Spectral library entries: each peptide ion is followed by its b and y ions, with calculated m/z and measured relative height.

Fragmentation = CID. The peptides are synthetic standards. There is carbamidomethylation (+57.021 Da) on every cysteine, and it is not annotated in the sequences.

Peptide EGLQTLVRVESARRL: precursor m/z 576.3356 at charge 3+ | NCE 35
301.690	52	y5^2
415.746	5	y7^2
428.214	10	b4
493.796	19	y8^2
498.795	10	b9^2
515.341	14	y4
543.331	19	y9^2
599.873	5	y10^2
602.373	5	y5
606.833	10	b11^2
642.346	100	b6
650.396	33	y11^2
714.426	43	y12^2
720.402	14	b13^2
770.968	10	y13^2
798.452	14	b14^2
799.478	29	y14^2
1125.626	14	b10

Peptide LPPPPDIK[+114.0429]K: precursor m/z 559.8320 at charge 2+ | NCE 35
211.144	11	b2
308.197	2	b3
357.711	2	y5^2
406.237	3	y6^2
454.764	100	y7^2
502.335	4	y3
503.290	52	y8^2
617.362	3	y4
714.414	2	y5
811.467	7	y6
908.520	61	y7

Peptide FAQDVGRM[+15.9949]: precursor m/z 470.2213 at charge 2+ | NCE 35
166.053	8	y1
219.113	25	b2
239.626	3	y4^2
322.154	6	y2
347.171	22	b3
361.169	66	y6^2
379.176	100	y3
387.698	3	b7^2
396.687	10	y7^2
462.198	58	b4
478.244	30	y4
561.267	36	b5
593.271	74	y5
618.288	3	b6
721.330	53	y6
774.389	20	b7
792.367	9	y7

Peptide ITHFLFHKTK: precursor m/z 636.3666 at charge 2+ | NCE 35
215.139	4	b2
248.160	8	y2
330.695	2	y5^2
352.198	13	b3
376.255	8	y3
380.213	1	b6^2
387.237	2	y6^2
460.771	2	y7^2
499.266	12	b4
512.790	7	b8^2
513.314	46	y4
529.301	100	y8^2
563.314	34	b9^2
579.825	35	y9^2
612.350	15	b5
660.383	18	y5
759.419	11	b6
773.467	26	y6
896.478	14	b7
920.535	33	y7
1024.573	21	b8
1057.594	7	y8
1125.620	8	b9